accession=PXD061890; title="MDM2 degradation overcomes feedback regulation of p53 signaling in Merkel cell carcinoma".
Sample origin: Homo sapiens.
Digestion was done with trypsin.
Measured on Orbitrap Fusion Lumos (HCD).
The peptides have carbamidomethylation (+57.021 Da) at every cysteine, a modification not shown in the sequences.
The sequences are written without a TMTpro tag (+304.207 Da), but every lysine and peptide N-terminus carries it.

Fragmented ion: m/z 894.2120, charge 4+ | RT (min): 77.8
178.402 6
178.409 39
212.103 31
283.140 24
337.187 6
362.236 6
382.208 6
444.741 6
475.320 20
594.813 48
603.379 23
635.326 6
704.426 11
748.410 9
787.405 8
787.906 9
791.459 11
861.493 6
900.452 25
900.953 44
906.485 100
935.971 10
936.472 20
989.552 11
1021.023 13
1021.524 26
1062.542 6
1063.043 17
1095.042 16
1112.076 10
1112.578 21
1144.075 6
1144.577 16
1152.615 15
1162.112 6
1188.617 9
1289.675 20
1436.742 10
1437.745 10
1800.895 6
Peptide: GIQTSDPNAVVM(ox)GLAPEHFHYQILNQAFR
Certainty: near certain
PTMs: oxidation on M12; Elemental formula: C154[13C]7H246N42[15N]2O46S; Calculated mass: 3572.8159 Da; Explained intensity: 75%; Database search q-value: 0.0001; Source protein: Haloacid dehalogenase-like hydrolase domain-containing protein 2 (HDHD2, Q9H0R4); Stretches of unproven order: P7-A9, V11-M12, G13-L14, P16-E17, N25-R29
Explained peaks:
178.402 6 n/a
178.409 39 n/a
212.103 31 internal PN
283.140 24 internal PNA
337.187 6 n/a
362.236 6 b1
382.208 6 internal PNAV
444.741 6 n/a
475.320 20 b2
594.813 48 n/a
603.379 23 b3
635.326 6 y5
704.426 11 b4
748.410 9 y6
787.405 8 y12++
787.906 9 y12++ M+1
791.459 11 b5
861.493 6 y7
900.452 25 y14++
900.953 44 y14++ M+1
906.485 100 b6
935.971 10 y15++
936.472 20 y15++ M+1
989.552 11 y8
1021.023 13 y17++
1021.524 26 y17++ M+1
1062.542 6 n/a
1063.043 17 n/a
1095.042 16 n/a
1112.076 10 y19-CH4SO++
1112.578 21 y19-CH4SO++ M+1
1144.075 6 y19++
1144.577 16 n/a
1152.615 15 y9
1162.112 6 n/a
1188.617 9 b9
1289.675 20 y10
1436.742 10 y11
1437.745 10 y11 M+1
1800.895 6 n/a